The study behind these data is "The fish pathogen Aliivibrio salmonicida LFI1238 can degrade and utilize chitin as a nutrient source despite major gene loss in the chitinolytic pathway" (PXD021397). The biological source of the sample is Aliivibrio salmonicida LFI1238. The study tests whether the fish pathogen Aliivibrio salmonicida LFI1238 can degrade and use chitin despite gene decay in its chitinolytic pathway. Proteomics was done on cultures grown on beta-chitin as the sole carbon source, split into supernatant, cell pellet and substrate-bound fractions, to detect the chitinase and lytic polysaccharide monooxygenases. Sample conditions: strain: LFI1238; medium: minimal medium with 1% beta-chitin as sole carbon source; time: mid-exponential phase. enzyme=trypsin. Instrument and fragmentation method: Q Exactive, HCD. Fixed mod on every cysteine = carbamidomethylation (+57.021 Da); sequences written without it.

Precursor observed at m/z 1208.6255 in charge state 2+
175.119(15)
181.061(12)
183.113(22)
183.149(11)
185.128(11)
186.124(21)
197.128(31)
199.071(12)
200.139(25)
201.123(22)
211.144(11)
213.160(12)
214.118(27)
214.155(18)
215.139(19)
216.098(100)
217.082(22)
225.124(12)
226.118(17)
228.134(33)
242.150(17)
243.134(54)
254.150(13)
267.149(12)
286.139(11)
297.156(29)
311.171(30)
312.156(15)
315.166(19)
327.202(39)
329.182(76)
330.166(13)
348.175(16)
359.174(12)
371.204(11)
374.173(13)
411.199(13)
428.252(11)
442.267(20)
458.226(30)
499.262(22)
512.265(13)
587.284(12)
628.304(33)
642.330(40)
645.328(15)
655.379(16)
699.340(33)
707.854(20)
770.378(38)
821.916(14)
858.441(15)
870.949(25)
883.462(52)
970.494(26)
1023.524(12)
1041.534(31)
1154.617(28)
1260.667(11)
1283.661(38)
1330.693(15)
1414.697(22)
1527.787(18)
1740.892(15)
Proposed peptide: AGNKGAEAALSALEMINVLSQIES
Probability correct: 99%
Alternatives: -
Mods: none
Explained intensity: 53%
Backbone bonds with an ion: 14 of 23
Protein: 6,7-dimethyl-8-ribityllumazine synthase (ribH, B6EI99)
Position in protein: 133-156
Neutral mass: 2415.236 Da
Residues whose order the peaks leave open: A1-K4, G5-A6, N17-V18, L19-Q21, I22-S24
Fragment annotation: internal LSQ (329.182), b10 (883.462), b14++ (642.330), internal INV (327.202), b9 (770.378), b14 (1283.661), b8 (699.340), b7 (628.304), b12 (1041.534), y4-H2O (458.226), internal LSQ-H2O (311.171), b13 (1154.617), b11 (970.494), b18++ (870.949), y2-H2O (217.082), b15 (1414.697), b6 (499.262), internal LSQI (442.267), b15++ (707.854), b16 (1527.787), y3 (348.175), b18 (1740.892), b5-NH3 (411.199), y3-H2O (330.166), b12-H2O++ (512.265), internal LEM (374.173), internal MIN (359.174), b12-H2O (1023.524), internal VLSQ (428.252), b4 (371.204)